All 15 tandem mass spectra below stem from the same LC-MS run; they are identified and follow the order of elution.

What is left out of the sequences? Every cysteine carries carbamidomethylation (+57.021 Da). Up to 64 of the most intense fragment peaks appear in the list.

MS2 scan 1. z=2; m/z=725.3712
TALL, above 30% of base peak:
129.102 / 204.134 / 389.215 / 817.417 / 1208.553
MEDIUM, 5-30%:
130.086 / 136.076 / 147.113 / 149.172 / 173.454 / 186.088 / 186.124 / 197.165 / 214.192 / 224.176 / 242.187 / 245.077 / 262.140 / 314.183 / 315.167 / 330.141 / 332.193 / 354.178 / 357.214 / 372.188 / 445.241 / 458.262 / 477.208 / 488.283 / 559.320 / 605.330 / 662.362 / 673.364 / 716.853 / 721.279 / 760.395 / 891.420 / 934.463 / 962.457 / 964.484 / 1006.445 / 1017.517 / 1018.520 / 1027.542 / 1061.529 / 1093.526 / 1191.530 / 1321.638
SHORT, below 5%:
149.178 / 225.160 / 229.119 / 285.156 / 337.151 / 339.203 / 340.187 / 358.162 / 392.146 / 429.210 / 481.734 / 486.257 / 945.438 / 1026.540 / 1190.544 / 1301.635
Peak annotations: 147.113 y1 +K, 204.134 y2 +G, 332.193 y3 +Q, 389.215 y4 +G, 488.283 y5 +V, 559.320 y6 +A, 673.364 y7 +N, 760.395 y8 +S, 817.417 y9 +G, 964.484 y10 +F, 1093.526 y11 +E, 1208.553 y12 +D, 1321.638 y13 +I, 242.187 b2 +KI, 357.214 b3 +D, 486.257 b4 +E, 891.420 b8, 962.457 b9 +A, 481.734 b9²⁺, 1061.529 b10 +V, 129.102 y1-H2O, 130.086 y1-NH3, 186.124 y2-H2O, 314.183 y3-H2O, 315.167 y3-NH3, 372.188 y4-NH3, 1190.544 y12-H2O, 1191.530 y12-NH3, 224.176 b2-H2O, 225.160 b2-NH3, 339.203 b3-H2O, 340.187 b3-NH3, 945.438 b9-NH3, 214.192 a2, 458.262 a4, 934.463 a9, 716.853 precursor-NH3²⁺, 186.088 int. NA, 229.119 int. ID, 245.077 int. DE, 285.156 int. NAV, 330.141 int. GSNA, 358.162 int. IDE, 392.146 int. DEF
ID: KIDEFGSNAVGQGK
Posterior probability: 99%
Elemental formula: C62H100N18O22

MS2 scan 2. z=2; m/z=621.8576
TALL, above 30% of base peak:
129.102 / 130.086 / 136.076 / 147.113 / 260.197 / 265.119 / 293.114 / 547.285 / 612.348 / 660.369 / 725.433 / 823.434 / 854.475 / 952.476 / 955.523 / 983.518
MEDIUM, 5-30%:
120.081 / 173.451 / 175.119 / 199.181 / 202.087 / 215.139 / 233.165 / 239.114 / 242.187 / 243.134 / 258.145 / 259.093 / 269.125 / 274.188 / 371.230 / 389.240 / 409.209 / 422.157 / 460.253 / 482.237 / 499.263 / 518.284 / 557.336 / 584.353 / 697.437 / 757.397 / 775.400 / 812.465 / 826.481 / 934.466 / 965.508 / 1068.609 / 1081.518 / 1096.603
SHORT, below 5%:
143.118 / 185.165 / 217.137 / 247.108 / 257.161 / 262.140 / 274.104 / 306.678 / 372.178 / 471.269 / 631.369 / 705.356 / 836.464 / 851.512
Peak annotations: 147.113 y1 +K, 260.197 y2 +I, 389.240 y3 +E, 518.284 y4 +E, 631.369 y5 +I, 557.336 y9²⁺, 499.263 b4, 612.348 b5 +I, 306.678 b5²⁺, 725.433 b6 +I, 854.475 b7 +E, 983.518 b8 +E, 1096.603 b9 +I, 129.102 y1-H2O, 130.086 y1-NH3, 242.187 y2-H2O, 371.230 y3-H2O, 269.125 b2-NH3, 482.237 b4-NH3, 836.464 b7-H2O, 965.508 b8-H2O, 471.269 a4, 584.353 a5, 697.437 a6, 826.481 a7, 955.523 a8, 1068.609 a9, 215.139 int. IE-CO, 243.134 int. IE, 259.093 int. EE, 372.178 int. IEE
ID: ERNVIIEEIK
Posterior probability: 99%
Elemental formula: C54H95N15O18
Probably mixed in: YEEYLSGEVR (2+, m/z 622.79): 175.119 y1, 274.188 y2, 293.114 b2, 422.157 b3, 460.253 y4, 547.285 y5, 660.369 y6, 823.434 y7, 952.476 y8, 1081.518 y9

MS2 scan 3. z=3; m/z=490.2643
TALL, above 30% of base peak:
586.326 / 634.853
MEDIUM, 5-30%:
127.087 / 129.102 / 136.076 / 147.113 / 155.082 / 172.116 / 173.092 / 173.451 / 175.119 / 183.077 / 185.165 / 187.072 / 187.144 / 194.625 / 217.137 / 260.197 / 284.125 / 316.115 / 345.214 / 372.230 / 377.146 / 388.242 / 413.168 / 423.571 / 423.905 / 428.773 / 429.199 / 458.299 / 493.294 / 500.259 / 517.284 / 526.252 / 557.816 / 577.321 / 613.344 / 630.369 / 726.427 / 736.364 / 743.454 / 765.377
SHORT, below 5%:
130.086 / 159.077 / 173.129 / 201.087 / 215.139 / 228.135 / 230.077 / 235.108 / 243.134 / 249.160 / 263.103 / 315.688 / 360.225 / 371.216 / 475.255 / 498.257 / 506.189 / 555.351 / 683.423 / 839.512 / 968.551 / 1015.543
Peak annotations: 175.119 y1 +R, 388.242 y3 +GR, 194.625 y3²⁺, 517.284 y4 +E, 630.369 y5 +L, 315.688 y5²⁺, 743.454 y6 +I, 372.230 y6²⁺, 428.773 y7²⁺ +I, 493.294 y8²⁺ +E, 557.816 y9²⁺ +E, 586.326 y10²⁺ +G, 634.853 y11²⁺ +P, 423.571 y11³⁺, 201.087 b2 +EA, 371.216 y3-NH3, 500.259 y4-NH3, 613.344 y5-NH3, 726.427 y6-NH3, 839.512 y7-NH3, 968.551 y8-NH3, 577.321 y10-H2O²⁺, 183.077 b2-H2O, 173.092 a2, 127.087 int. PG-CO, 155.082 int. PG, 159.077 int. GE-CO, 187.072 int. GE, 215.139 int. EI-CO, 243.134 int. EI, 284.125 int. PGE, 316.115 int. GEE, 413.168 int. PGEE, 429.199 int. GEEI, 526.252 int. PGEEI, 423.905 y11³⁺ isotope
ID: EAPGEEIILEGRR
Posterior probability: 99%
Elemental formula: C62H105N19O22

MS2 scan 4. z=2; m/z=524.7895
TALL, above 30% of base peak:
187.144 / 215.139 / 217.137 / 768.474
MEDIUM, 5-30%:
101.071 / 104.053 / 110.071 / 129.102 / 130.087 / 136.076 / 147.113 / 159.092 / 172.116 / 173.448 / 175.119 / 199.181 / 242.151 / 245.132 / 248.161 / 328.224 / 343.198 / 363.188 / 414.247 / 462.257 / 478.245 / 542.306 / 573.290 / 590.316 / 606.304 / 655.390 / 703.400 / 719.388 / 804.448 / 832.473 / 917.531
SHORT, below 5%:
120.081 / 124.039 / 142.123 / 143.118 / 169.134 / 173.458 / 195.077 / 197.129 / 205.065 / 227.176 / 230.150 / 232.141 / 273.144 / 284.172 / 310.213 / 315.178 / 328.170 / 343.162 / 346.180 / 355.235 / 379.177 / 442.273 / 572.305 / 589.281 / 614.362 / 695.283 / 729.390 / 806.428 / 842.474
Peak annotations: 147.113 y1 +K, 248.161 y2 +T, 363.188 y3 +D, 462.257 y4 +V, 590.316 y5 +Q, 703.400 y6 +L, 804.448 y7 +T, 917.531 y8 +L, 245.132 b2 +ML, 346.180 b3 +T, 129.102 y1-H2O, 130.087 y1-NH3, 230.150 y2-H2O, 572.305 y5-H2O, 573.290 y5-NH3, 343.198 y6-H2O²⁺, 328.170 b3-H2O, 217.137 a2, 343.162 int. QVD, 101.071 imm(Q), 104.053 imm(M)
ID: MLTLQVDTK
Posterior probability: 99%
Elemental formula: C45H81N11O15S
Probably mixed in: TILIQVM[Oxidation]GR (2+, m/z 523.81): 175.119 y1, 215.139 b2, 232.141 y2, 328.224 b3, 379.177 y3, 478.245 y4, 606.304 y5, 719.388 y6, 832.473 y7

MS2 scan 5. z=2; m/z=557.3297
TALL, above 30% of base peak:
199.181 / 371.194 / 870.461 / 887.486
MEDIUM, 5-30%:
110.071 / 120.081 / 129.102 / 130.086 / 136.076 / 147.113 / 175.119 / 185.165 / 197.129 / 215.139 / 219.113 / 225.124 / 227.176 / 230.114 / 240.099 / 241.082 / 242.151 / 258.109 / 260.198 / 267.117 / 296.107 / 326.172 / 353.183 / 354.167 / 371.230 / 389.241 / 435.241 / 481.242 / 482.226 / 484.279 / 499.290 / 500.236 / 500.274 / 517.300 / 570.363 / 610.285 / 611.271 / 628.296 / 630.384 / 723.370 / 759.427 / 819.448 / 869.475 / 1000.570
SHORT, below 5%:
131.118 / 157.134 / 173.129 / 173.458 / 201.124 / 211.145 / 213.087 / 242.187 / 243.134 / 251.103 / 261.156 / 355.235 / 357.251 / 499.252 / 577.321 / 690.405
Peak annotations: 147.113 y1 +K, 260.198 y2 +L, 389.241 y3 +E, 517.300 y4 +Q, 630.384 y5 +L, 759.427 y6 +E, 887.486 y7 +Q, 1000.570 y8 +I, 227.176 b2 +II, 355.235 b3 +Q, 484.279 b4 +E, 129.102 y1-H2O, 130.086 y1-NH3, 242.187 y2-H2O, 371.230 y3-H2O, 499.290 y4-H2O, 500.274 y4-NH3, 869.475 y7-H2O, 870.461 y7-NH3, 435.241 y7-H2O²⁺, 199.181 a2, 215.139 int. EL-CO, 225.124 int. EL-H2O, 230.114 int. QE-CO, 240.099 int. QE-H2O, 242.151 int. IQ, 243.134 int. EL, 258.109 int. QE, 353.183 int. IQE-H2O, 371.194 int. IQE, 499.252 int. QELQ, 500.236 int. ELQE
ID: IIQELQELK
Posterior probability: 99%
Elemental formula: C50H88N12O16

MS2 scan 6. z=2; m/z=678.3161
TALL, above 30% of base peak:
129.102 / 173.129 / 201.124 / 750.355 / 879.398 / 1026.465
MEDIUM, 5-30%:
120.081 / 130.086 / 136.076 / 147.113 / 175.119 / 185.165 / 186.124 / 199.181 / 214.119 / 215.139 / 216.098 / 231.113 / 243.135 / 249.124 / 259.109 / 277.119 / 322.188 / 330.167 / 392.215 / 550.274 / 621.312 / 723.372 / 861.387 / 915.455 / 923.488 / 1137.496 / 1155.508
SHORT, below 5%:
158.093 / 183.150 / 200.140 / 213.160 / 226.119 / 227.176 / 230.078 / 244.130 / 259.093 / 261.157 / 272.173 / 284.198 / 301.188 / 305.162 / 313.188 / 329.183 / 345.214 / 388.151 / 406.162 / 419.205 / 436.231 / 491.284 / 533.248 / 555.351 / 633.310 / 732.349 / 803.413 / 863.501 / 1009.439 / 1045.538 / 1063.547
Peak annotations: 175.119 y1 +R, 322.188 y2 +F, 436.231 y3 +N, 550.274 y4 +N, 621.312 y5 +A, 750.355 y6 +E, 879.398 y7 +E, 1026.465 y8 +F, 1155.508 y9 +E, 201.124 b2 +SI, 330.167 b3 +E, 158.093 y1-NH3, 305.162 y2-NH3, 419.205 y3-NH3, 533.248 y4-NH3, 732.349 y6-H2O, 861.387 y7-H2O, 1009.439 y8-NH3, 1137.496 y9-H2O, 173.129 a2, 215.139 int. IE-CO, 243.135 int. IE, 249.124 int. EF-CO, 259.093 int. EE, 259.109 int. EF-H2O, 277.119 int. EF, 388.151 int. EFE-H2O, 406.162 int. EFE, 120.081 imm(F)
ID: SIEFEEANNFR
Posterior probability: 99%
Elemental formula: C59H86N16O21

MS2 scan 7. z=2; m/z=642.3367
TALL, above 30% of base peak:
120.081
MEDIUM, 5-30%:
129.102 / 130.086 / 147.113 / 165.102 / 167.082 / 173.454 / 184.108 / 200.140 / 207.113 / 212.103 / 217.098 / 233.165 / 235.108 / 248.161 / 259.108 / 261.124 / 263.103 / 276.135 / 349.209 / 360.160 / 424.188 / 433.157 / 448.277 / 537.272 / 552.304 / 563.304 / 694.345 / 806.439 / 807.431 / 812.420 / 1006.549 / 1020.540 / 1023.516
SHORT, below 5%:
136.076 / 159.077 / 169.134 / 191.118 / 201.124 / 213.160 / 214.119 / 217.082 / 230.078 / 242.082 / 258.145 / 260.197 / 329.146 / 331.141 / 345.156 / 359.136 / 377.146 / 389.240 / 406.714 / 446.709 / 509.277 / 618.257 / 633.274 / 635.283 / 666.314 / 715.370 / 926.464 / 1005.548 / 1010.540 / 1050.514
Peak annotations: 147.113 y1 +K, 389.240 y3 +IE, 552.304 y4 +Y, 715.370 y5 +Y, 812.420 y6 +P, 406.714 y6²⁺, 926.464 y7 +N, 1023.516 y8 +P, 129.102 y1-H2O, 130.086 y1-NH3, 258.145 y2-H2O, 233.165 a2, 424.188 int. PYY, 537.272 int. PYYI, 635.283 int. PNPYY, 666.314 int. PYYIE, 120.081 imm(F), 136.076 imm(Y)
ID: FIPNPYYIEK
Posterior probability: 99%
Elemental formula: C64H90N12O16

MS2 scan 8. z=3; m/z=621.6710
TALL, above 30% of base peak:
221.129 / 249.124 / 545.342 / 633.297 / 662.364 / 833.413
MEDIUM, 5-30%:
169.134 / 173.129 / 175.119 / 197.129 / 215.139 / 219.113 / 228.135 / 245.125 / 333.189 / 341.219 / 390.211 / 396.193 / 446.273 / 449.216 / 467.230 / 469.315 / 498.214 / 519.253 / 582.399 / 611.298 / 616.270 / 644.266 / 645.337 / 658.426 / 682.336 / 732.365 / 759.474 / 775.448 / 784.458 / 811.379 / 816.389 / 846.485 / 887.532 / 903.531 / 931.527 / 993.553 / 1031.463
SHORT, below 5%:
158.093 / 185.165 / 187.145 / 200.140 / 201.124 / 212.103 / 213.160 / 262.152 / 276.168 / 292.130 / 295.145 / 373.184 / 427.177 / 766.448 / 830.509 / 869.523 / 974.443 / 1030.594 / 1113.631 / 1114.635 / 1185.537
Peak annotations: 175.119 y1 +R, 276.168 y2 +T, 390.211 y3 +N, 519.253 y4 +E, 633.297 y5 +N, 732.365 y6 +V, 833.413 y7 +T, 469.315 b4, 582.399 b5 +L, 784.458 b7 +SD, 931.527 b8 +F, 1030.594 b9 +V, 158.093 y1-NH3, 373.184 y3-NH3, 616.270 y5-NH3, 816.389 y7-NH3, 766.448 b7-H2O, 1113.631 b10-H2O, 903.531 a8, 341.219 int. LNI, 1114.635 b10-H2O isotope
ID: KLNILSDFVTVNENTR
Posterior probability: 99%
Elemental formula: C81H135N23O27
Probably mixed in: AMSHALAEYGATLVLASR (3+, m/z 620.99): 262.152 y2, 333.189 y3, 427.177 b4, 446.273 y4, 498.214 b5, 545.342 y5, 611.298 b6, 658.426 y6, 682.336 b7, 759.474 y7, 811.379 b8, 830.509 y8, 887.532 y9, 974.443 b9, 1031.463 b10

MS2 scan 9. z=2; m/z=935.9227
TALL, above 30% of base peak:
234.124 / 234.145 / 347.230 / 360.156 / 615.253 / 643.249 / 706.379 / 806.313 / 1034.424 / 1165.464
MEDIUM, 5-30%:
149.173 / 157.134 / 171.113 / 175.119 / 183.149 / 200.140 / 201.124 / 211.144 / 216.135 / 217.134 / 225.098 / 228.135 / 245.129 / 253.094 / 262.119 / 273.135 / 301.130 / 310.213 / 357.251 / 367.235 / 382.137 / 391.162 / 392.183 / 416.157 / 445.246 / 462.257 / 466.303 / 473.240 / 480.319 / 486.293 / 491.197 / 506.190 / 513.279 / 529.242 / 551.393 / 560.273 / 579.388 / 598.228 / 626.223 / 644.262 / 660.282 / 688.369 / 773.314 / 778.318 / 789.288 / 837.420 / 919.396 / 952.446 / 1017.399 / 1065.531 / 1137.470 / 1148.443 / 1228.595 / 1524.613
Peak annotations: 234.145 y2 +SK, 347.230 y3 +L, 462.257 y4 +D, 706.379 y6 +PF, 837.420 y7 +M, 952.446 y8 +D, 1065.531 y9 +I, 1228.595 y10 +Y, 262.119 b2 +NF, 391.162 b3 +E, 506.190 b4 +D, 643.249 b5 +H, 806.313 b6 +Y, 919.396 b7 +I, 1034.424 b8 +D, 1165.464 b9 +M, 1524.613 b12 +PFD, 216.135 y2-H2O, 688.369 y6-H2O, 626.223 b5-NH3, 789.288 b6-NH3, 1017.399 b8-NH3, 1148.443 b9-NH3, 234.124 a2, 615.253 a5, 778.318 a6, 1137.470 a9, 201.124 int. LS, 217.134 int. PF-CO, 225.098 int. DH-CO, 245.129 int. PF, 253.094 int. DH, 273.135 int. HY-CO, 301.130 int. HY, 360.156 int. PFD, 382.137 int. EDH, 392.183 int. YID, 416.157 int. DHY, 473.240 int. PFDL, 491.197 int. DMPF, 529.242 int. DHYI, 560.273 int. PFDLS
ID: NFEDHYIDMPFDLSK
Posterior probability: 99%
Elemental formula: C85H119N19O27S

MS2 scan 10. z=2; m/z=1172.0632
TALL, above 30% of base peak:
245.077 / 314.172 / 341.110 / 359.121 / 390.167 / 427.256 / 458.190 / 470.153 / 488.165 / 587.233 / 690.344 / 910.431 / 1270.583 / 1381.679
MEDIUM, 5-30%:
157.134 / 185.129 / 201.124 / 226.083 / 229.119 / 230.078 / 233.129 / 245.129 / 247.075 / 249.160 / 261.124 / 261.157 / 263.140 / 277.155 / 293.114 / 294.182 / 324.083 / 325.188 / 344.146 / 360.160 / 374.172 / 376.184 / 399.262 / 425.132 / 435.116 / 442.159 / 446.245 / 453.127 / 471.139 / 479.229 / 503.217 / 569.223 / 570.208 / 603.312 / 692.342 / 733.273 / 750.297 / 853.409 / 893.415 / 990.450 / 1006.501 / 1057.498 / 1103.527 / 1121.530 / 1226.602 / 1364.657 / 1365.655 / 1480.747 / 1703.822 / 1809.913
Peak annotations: 261.157 y2 +NK, 376.184 y3 +D, 603.312 y5 +NI, 690.344 y6 +S, 853.409 y7 +Y, 910.431 y8 +G, 1057.498 y9 +F, 1381.679 y12 +PLN, 1480.747 y13 +V, 359.121 b3 +END, 488.165 b4 +E, 587.233 b5 +V, 750.297 b6 +Y, 1364.657 y12-NH3, 226.083 b2-H2O, 341.110 b3-H2O, 470.153 b4-H2O, 471.139 b4-NH3, 569.223 b5-H2O, 570.208 b5-NH3, 733.273 b6-NH3, 201.124 int. EV-CO, 229.119 int. EV, 230.078 int. ND, 245.077 int. DE, 249.160 int. YI-CO, 263.140 int. VY, 277.155 int. YI, 325.188 int. PLN, 344.146 int. DEV, 458.190 int. NDEV, 692.342 int. PLNFGY, 1365.655 y12-NH3 isotope
ID: ENDEVYIVPLNFGYSNIDNK
Posterior probability: 99%
Elemental formula: C105H155N25O36

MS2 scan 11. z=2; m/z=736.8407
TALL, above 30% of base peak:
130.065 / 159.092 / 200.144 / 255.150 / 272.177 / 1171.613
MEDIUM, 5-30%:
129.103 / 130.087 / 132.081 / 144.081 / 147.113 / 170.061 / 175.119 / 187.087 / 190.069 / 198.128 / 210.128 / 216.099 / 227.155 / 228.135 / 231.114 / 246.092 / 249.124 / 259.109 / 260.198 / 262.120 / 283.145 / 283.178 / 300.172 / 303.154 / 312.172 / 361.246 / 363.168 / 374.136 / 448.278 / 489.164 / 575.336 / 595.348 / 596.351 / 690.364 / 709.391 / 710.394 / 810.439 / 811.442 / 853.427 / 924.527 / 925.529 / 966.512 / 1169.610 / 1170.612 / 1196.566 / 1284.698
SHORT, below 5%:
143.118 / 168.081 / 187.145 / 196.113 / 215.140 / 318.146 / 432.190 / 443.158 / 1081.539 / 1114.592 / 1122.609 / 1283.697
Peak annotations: 175.119 y1 +R, 575.336 y5, 690.364 y6 +D, 853.427 y7 +Y, 966.512 y8 +I, 1081.539 y9 +D, 1196.566 y10 +D, 259.109 b2-H2O, 374.136 b3-H2O, 489.164 b4-H2O, 249.124 a2
ID: EFDDIYDLMGVR
Posterior probability: 90%
Elemental formula: C65H97N15O22S

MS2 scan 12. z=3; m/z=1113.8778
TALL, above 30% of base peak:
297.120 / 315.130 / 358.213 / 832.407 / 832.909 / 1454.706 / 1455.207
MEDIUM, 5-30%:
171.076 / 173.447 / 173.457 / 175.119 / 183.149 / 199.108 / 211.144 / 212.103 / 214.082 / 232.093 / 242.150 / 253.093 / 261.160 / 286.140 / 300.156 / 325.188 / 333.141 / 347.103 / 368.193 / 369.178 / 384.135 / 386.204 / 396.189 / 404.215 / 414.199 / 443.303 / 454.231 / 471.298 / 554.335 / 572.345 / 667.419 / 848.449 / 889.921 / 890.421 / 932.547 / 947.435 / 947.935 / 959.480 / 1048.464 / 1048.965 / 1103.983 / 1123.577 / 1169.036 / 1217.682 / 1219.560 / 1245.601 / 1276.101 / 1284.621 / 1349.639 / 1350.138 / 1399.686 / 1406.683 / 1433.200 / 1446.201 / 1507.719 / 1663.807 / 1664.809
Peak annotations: 175.119 y1 +R, 1663.807 y15, 832.407 y15²⁺, 889.921 y16²⁺ +D, 947.435 y17²⁺ +D, 1048.464 y19²⁺ +SD, 1169.036 y21²⁺ +IQ, 1219.560 y22²⁺ +T, 1276.101 y23²⁺ +I, 1349.639 y24²⁺ +F, 1454.706 y26²⁺ +PL, 232.093 b3 +SGS, 333.141 b4 +T, 1284.621 y11-NH3, 1103.983 y20-NH3²⁺, 1446.201 y26-NH3²⁺, 214.082 b3-H2O, 315.130 b4-H2O, 414.199 b5-H2O, 358.213 int. PLF, 471.298 int. PLFI, 572.345 int. PLFIT, 832.909 y15²⁺ isotope, 890.421 y16²⁺ isotope, 947.935 y17²⁺ isotope, 1048.965 y19²⁺ isotope, 1350.138 y24²⁺ isotope, 1455.207 y26²⁺ isotope, 1664.809 y15 isotope
ID: SGSTVPLFITIQSDDDYGAATSMGFLYGNRR
Posterior probability: 90%
Elemental formula: C146H223N39O49S

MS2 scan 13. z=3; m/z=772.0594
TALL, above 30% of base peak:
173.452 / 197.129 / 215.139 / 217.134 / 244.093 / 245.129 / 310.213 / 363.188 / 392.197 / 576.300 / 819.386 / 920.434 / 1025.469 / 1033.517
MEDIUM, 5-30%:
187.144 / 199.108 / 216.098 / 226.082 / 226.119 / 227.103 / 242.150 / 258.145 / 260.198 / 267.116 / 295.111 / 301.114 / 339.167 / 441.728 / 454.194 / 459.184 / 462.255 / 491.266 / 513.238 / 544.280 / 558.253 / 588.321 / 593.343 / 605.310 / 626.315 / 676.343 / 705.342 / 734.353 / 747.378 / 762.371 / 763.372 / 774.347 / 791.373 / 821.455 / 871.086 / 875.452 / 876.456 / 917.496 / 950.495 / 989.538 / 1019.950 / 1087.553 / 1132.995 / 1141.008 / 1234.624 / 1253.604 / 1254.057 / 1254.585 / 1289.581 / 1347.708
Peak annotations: 363.188 y3 +SEK, 462.255 y4 +V, 576.300 y5 +N, 705.342 y6 +E, 819.386 y7 +N, 920.434 y8 +T, 1033.517 y9 +L, 1253.604 y11 +GY, 215.139 b2 +LT, 258.145 y2-H2O, 197.129 b2-H2O, 310.213 b3-H2O, 187.144 a2, 301.114 int. NEG, 392.197 int. PFF, 459.184 int. TNEN, 491.266 int. PFFV, 605.310 int. PFFVN, 734.353 int. PFFVNE
ID: LTIPFFVNEGYLTNENVSEK
Posterior probability: 90%
Elemental formula: C106H160N24O34
Probably mixed in: TSYGDEDSILFHEIDTIGFR (3+, m/z 772.37): 593.343 y5, 821.455 y7, 950.495 y8, 1087.553 y9, 1234.624 y10, 1347.708 y11

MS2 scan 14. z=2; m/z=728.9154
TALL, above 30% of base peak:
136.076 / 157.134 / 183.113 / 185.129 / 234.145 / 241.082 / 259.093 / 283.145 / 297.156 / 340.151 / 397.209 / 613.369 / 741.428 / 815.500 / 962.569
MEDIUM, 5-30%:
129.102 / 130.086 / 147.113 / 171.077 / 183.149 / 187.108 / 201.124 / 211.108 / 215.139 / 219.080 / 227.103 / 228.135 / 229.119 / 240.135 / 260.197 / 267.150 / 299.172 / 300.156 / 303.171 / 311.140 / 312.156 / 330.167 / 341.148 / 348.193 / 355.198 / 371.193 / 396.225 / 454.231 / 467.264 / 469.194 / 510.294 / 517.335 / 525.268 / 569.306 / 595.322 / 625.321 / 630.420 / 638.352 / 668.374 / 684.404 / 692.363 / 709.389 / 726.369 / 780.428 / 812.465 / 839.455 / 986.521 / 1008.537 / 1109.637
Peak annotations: 147.113 y1 +K, 260.197 y2 +I, 517.335 y5 +GSI, 630.420 y6 +L, 815.500 y8 +GQ, 962.569 y9 +F, 1109.637 y10 +F, 185.129 b2 +AL, 348.193 b3 +Y, 129.102 y1-H2O, 130.086 y1-NH3, 157.134 a2, 299.172 int. GQL, 136.076 imm(Y)
ID: ALYFFGQLGSIIK
Posterior probability: 99%
Elemental formula: C72H109N15O17

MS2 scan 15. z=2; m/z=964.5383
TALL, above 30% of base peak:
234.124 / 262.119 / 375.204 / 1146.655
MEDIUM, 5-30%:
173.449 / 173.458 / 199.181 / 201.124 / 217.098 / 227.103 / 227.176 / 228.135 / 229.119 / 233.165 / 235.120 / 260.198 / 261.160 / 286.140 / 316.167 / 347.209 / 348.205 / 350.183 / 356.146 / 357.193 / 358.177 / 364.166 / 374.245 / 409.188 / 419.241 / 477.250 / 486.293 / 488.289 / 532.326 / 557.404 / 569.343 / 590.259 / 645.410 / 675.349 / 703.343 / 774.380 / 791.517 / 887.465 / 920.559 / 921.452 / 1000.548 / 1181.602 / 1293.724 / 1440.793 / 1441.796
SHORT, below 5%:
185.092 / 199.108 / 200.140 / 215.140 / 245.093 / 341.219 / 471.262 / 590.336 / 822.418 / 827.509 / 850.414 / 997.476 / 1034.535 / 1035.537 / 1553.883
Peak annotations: 260.198 y2 +LK, 557.404 y5 +LAL, 791.517 y7 +PH, 920.559 y8 +E, 1146.655 y10 +PE, 1293.724 y11 +F, 1440.793 y12 +F, 1553.883 y13 +L, 262.119 b2 +NF, 375.204 b3 +L, 488.289 b4 +L, 245.093 b2-NH3, 357.193 b3-H2O, 358.177 b3-NH3, 471.262 b4-NH3, 234.124 a2, 347.209 a3, 199.108 int. PE-CO, 199.181 int. LL-CO, 227.103 int. PE, 227.176 int. LL, 233.165 int. FL-CO, 235.120 int. PH, 261.160 int. FL, 348.205 int. PHL, 356.146 int. PEE, 374.245 int. FLL, 419.241 int. PHLA, 477.250 int. EPHL, 532.326 int. PHLAL, 590.259 int. PEEPH, 645.410 int. PHLALL, 703.343 int. PEEPHL, 1441.796 y12 isotope
ID: NFLLFFPEEPHLALLK
Posterior probability: 99%
Elemental formula: C96H142N20O22

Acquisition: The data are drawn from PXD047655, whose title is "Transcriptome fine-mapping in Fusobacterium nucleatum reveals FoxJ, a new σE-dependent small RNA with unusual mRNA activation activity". The biological material was derived from Fusobacterium nucleatum subsp. nucleatum ATCC 23726. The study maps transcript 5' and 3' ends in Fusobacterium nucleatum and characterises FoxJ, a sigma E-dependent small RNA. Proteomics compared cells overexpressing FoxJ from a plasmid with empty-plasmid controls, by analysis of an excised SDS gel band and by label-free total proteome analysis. Recorded for this sample: strain: ATCC 23726; material: cells; genome: NZ_CP028109.1. Peptides were produced with trypsin as the protease. The fragmentation method was HCD, and the measurements were made on Orbitrap Fusion.